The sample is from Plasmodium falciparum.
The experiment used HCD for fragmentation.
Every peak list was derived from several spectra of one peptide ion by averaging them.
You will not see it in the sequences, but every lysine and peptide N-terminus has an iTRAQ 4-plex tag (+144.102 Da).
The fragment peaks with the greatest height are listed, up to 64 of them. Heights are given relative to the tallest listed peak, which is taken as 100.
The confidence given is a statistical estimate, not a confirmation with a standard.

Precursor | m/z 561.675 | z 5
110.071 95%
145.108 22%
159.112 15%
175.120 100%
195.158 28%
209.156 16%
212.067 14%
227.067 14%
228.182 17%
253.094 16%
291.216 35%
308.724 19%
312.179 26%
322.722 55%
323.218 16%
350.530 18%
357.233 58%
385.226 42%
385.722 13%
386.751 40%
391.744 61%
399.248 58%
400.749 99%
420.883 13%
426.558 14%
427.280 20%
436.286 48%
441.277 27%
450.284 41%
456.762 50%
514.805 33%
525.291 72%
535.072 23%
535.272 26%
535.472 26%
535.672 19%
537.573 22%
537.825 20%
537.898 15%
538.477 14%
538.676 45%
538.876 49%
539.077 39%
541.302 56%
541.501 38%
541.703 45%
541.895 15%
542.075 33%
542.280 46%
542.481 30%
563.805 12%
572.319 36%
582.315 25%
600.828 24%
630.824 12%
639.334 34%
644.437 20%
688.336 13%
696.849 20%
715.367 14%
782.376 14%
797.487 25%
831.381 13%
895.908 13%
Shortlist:
1) KLNS(ph)SVEDGNDNNHDKNVHR 0.75
2) KLNSS(ph)VEDGNDNNHDKNVHR 0.25
Peak labels for the leading candidate:
| m/z | ion |
|---|---|
| 175.120 | y1 |
| 312.179 | y2 |
| 525.291 | y4 |
| 797.487 | y5 |
| 399.248 | y5^2+ |
| 456.762 | y6^2+ |
| 350.530 | y7^3+ |
| 582.315 | y8^2+ |
| 639.334 | y9^2+ |
| 426.558 | y9^3+ |
| 696.849 | y10^2+ |
| 782.376 | y12^2+ |
| 209.156 | b1^2+ |
| 644.437 | b3 |
| 322.722 | b3^2+ |
| 630.824 | y9-NH3^2+ |
| 688.336 | y10-NH3^2+ |
| 831.381 | y13-NH3^2+ |
| 895.908 | y14-NH3^2+ |
| 357.233 | b4-H3PO4^2+ |
| 400.749 | b5-H3PO4^2+ |
| 450.284 | b6-H3PO4^2+ |
| 514.805 | b7-H3PO4^2+ |
| 572.319 | b8-H3PO4^2+ |
| 600.828 | b9-H3PO4^2+ |
| 715.367 | b11-H3PO4^2+ |
| 542.075 | prec-H3PO4^5+ |
| 253.094 | internal HD |
| 110.071 | imm(H) |
| 145.108 | intact tag |
| 323.218 | b3^2+ iso1 |
| 542.280 | prec-H3PO4^5+ iso1 |
| 542.481 | prec-H3PO4^5+ iso2 |